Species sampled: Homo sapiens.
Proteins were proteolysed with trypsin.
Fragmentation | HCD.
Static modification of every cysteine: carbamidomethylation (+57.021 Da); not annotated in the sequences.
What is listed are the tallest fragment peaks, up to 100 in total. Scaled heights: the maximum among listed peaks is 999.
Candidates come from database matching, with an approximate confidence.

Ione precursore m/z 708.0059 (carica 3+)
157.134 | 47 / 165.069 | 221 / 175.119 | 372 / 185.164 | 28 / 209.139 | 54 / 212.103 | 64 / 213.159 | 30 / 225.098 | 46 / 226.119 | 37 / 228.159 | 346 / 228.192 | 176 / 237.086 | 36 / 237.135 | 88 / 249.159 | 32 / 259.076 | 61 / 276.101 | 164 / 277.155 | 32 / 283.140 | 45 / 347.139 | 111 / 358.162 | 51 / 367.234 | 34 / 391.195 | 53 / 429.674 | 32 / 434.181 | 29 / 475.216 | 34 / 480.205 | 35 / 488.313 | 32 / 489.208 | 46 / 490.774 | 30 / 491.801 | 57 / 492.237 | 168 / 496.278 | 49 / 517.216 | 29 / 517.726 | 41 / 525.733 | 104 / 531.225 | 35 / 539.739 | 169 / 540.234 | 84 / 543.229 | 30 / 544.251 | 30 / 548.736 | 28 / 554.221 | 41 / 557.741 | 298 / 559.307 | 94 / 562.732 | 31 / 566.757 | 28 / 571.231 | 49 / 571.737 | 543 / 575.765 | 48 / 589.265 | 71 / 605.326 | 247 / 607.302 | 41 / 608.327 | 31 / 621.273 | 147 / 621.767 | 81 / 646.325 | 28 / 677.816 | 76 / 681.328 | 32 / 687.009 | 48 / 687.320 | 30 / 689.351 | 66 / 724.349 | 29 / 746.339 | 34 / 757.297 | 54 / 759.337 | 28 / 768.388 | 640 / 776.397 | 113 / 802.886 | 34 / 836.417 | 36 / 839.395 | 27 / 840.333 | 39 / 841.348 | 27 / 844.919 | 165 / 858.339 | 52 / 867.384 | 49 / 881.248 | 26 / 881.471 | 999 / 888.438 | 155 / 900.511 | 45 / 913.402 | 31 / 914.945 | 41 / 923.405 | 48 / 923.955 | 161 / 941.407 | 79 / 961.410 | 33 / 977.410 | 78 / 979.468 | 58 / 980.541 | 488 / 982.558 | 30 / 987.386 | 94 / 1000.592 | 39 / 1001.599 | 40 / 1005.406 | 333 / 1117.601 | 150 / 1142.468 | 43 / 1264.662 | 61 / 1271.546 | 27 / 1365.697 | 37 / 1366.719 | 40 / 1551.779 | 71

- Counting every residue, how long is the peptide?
  Residues: 18.

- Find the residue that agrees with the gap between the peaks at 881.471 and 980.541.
  Delta = 99.070; match: valine (V) (residue mass 99.068).

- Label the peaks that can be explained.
  y1 175.119, int(VL-CO) 185.164, int(HV-CO) 209.139, b2-CH4SO 212.103, int(VL) 213.159, int(SH) 225.098, int(HV) 237.135, int(LY-CO) 249.159, b2-NH3 259.076, b2 276.101, int(LY) 277.155, b3-CH4SO 283.140, b3 347.139, y3 391.195, b8(2+) 429.674, y4-NH3 475.216, y8(2+) 490.774, y4 492.237, y9(2+) 559.307, b10-H2O(2+) 562.732, b5 571.231, b10(2+) 571.737, y5 605.326, b11(2+) 621.273, b12(2+) 677.816, b7 757.297, b13(2+) 759.337, y6 768.388, y13(2+) 776.397, y14-NH3(2+) 836.417, b8-H2O 840.333, y14(2+) 844.919, b8 858.339, y7 881.471, y15(2+) 888.438, y16-H2O(2+) 914.945, y16(2+) 923.955, b9-CH4SO 941.407, a9 977.410, y17-NH3(2+) 979.468, y8 980.541, b9-H2O 987.386, b9 1005.406, y9 1117.601, b10 1142.468, y10 1264.662, y11 1365.697, y13 1551.779

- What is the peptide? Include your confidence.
  M[Oxidation]QASHGETFHVLYLTTDR (prob. 99%)

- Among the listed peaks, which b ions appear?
  b2, b3, b5, b7, b8, b9, b10, b11, b12 and b13.

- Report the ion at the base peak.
  The signal at m/z 881.471 is annotated y7: the last 7 residues (LYLTTDR), charge 1+.

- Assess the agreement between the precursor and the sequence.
  Expected m/z 708.0056; deviation +0.4 ppm.